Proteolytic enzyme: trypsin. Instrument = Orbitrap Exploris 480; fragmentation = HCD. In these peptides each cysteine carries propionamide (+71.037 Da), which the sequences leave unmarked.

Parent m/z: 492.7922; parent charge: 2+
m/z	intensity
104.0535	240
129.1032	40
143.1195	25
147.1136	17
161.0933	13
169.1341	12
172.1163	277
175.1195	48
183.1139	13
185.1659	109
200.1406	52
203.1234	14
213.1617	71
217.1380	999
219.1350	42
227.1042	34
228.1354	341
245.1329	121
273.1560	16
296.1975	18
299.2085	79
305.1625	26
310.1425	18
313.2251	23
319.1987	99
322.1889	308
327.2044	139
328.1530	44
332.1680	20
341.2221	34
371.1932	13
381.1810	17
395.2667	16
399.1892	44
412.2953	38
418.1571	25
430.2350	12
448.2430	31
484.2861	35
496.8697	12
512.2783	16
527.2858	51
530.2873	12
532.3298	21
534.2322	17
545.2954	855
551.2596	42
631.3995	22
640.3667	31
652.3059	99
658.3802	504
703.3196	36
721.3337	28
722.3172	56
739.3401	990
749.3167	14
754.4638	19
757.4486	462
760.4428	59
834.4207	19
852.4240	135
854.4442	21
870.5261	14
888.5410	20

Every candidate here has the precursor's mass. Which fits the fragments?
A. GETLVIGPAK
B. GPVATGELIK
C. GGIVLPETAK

Best fit: C
Matched b and y ion counts: 1 for A, 1 for B and 9 for C.

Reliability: 0.99
Ion assignments: 147.1136 (y1+), 319.1987 (y3+), 448.2430 (y4+), 545.2954 (y5+), 658.3802 (y6+), 757.4486 (y7+), 870.5261 (y8+), 228.1354 (b3+), 327.2044 (b4+), 129.1032 (y1-H2O+), 430.2350 (y4-H2O+), 527.2858 (y5-H2O+), 640.3667 (y6-H2O+), 200.1406 (a3+), 299.2085 (a4+), 310.1425 (PET-H2O internal), 328.1530 (PET internal), 399.1892 (PETA internal)